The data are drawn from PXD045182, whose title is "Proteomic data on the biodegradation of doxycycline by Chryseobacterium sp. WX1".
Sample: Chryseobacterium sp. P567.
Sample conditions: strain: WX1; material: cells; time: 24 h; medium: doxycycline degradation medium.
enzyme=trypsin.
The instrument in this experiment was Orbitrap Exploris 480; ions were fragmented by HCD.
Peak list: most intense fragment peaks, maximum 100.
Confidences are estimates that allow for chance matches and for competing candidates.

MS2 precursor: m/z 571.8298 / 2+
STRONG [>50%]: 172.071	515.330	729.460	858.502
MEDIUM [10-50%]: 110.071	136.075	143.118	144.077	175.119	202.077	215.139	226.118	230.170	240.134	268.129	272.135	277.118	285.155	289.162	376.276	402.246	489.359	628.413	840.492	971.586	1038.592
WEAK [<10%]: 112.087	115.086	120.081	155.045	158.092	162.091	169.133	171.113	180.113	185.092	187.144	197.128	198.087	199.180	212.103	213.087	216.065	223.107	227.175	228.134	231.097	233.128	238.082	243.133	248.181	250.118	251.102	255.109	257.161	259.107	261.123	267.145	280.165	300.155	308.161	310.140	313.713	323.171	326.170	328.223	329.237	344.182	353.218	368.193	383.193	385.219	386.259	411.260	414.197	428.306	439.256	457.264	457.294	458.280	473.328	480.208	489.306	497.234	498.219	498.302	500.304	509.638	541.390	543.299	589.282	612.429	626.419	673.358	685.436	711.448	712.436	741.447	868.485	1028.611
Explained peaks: 112.087 [immonium R-NH3]; 143.118 [internal-GL-CO]; 144.077 [a2]; 155.045 [b2-NH3]; 158.092 [y1-NH3]; 171.113 [internal-GL]; 172.071 [b2]; 175.119 [y1]; 187.144 [internal-TL-CO]; 197.128 [internal-TL-H2O]; 199.180 [internal-LI-CO]; 213.087 [internal-ET-H2O]; 215.139 [internal-TL]; 227.175 [internal-LI]; 228.134 [internal-IN]; 231.097 [internal-ET]; 243.133 [internal-LE]; 257.161 [a3]; 267.145 [b3-H2O]; 268.129 [b3-NH3]; 272.135 [y2-NH3]; 285.155 [b3]; 289.162 [y2]; 300.155 [internal-GLE]; 326.170 [internal-LET-H2O]; 328.223 [internal-TLI]; 344.182 [internal-LET]; 385.219 [y3-NH3]; 402.246 [y3]; 414.197 [b4]; 457.264 [internal-LETL]; 497.234 [b5-H2O]; 498.219 [b5-NH3]; 498.302 [y4-NH3]; 515.330 [y4]; 628.413 [y5]; 711.448 [y6-H2O]; 712.436 [y6-NH3]; 729.460 [y6]; 840.492 [y7-H2O]; 858.502 [y7]; 971.586 [y8]; 1028.611 [y9]
Proposed peptide: NGLETLIINR - high, 99%
Molecular formula: C49H87N15O16 | Bond coverage: 9 of 9 | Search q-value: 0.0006 | From protein: SusC/RagA family TonB-linked outer membrane protein (EU348_03050, A0A411DIJ2) | Protein positions: 454-463 | Order taken from the database: none